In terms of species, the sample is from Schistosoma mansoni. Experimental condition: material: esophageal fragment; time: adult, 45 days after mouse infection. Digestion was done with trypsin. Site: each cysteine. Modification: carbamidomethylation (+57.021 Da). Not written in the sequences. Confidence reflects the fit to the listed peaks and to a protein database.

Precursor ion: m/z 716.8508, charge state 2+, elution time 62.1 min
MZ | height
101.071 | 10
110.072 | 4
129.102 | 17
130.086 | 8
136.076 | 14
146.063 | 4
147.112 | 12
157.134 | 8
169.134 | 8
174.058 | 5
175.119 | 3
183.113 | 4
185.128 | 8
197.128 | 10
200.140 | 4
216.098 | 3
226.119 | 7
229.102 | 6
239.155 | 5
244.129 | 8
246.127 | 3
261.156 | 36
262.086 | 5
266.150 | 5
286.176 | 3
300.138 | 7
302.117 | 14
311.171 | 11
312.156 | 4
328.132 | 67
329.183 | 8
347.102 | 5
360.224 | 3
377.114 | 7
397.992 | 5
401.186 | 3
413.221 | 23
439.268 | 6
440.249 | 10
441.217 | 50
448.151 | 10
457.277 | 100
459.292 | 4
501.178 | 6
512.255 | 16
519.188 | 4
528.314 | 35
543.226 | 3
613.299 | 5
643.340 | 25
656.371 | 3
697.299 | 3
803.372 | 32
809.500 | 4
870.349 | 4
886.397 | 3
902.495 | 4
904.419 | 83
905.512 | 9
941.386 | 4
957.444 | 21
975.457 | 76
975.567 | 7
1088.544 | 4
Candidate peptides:
- CLALATCDAPVNK (near certain, 99%)
Formula: C59H101N17O20S2 | Monoisotopic mass: 1431.6850 Da | Precursor error: +1.4 ppm | Explained intensity: 62% | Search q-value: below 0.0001 | Neutral mass: 1431.687 Da
Assignments: 147.11 [y1] | 261.16 [y2] | 360.22 [y3] | 457.28 [y4] | 528.31 [y5] | 643.34 [y6] | 803.37 [y7] | 904.42 [y8] | 975.46 [y9] | 1088.54 [y10] | 129.10 [y1-H2O] | 130.09 [y1-NH3] | 244.13 [y2-NH3] | 439.27 [y4-H2O] | 440.25 [y4-NH3] | 957.44 [y9-H2O] | 246.13 [a2] | 157.13 [internal LA-CO] | 169.13 [internal PV-CO] | 185.13 [internal LA] | 197.13 [internal PV] | 262.09 [internal TC] | 286.18 [internal LAT] | 311.17 [internal PVN] | 347.10 [internal CDA] | 377.11 [internal TCD] | 448.15 [internal ATCD]